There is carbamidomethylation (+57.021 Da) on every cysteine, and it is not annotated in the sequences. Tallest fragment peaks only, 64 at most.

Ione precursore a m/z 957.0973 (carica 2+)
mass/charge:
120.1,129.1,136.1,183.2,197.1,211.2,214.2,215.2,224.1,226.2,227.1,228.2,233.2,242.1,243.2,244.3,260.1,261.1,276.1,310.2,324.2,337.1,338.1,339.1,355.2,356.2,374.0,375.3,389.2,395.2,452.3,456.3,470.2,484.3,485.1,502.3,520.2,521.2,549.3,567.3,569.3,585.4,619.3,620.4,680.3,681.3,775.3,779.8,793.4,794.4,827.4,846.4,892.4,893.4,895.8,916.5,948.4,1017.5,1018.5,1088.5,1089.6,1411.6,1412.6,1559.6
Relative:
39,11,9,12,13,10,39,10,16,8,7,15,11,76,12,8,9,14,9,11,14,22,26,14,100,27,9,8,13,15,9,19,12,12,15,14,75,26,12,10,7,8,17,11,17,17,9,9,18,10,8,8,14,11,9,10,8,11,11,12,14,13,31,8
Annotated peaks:
- Imm-F, 120.1
- y1-H2O, 129.1
- Imm-Y, 136.1
- a2, 214.2
- b2-H2O, 224.1
- b2, 242.1
- y2, 260.1
- b3-H2O, 337.1
- b3-NH3, 338.1
- b3, 355.2
- b3 isotope, 356.2
- b4-H2O, 484.3
- b4-NH3, 485.1
- b4, 502.3
- y4, 520.2
- y4 isotope, 521.2
- y5, 619.3
- y7-H2O or y15-H2O 2+, 827.4
- y8, 916.5
- y9, 1017.5
- y10, 1088.5
Assignment: QLLFPLLATALIVPYLK (99%)
Modified residues: none
Precursor error: -0.1 ppm
Explained intensity: 53%
Backbone bonds with an ion: 9 of 16
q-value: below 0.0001
Precursor neutral mass: 1912.180 Da
Residues the ladder does not order: Q1-L2, P5-L7, A10-I12, P14-Y15, L16-K17

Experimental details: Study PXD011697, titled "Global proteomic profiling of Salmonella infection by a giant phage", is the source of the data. Taxon: Salmonella phage SPN3US. Sample conditions: material: cells; medium: M9CA medium with glucose. Proteins were cut into peptides with trypsin. Spectra from Orbitrap Fusion Lumos. The fragment scans are low resolution (about ±0.5 m/z).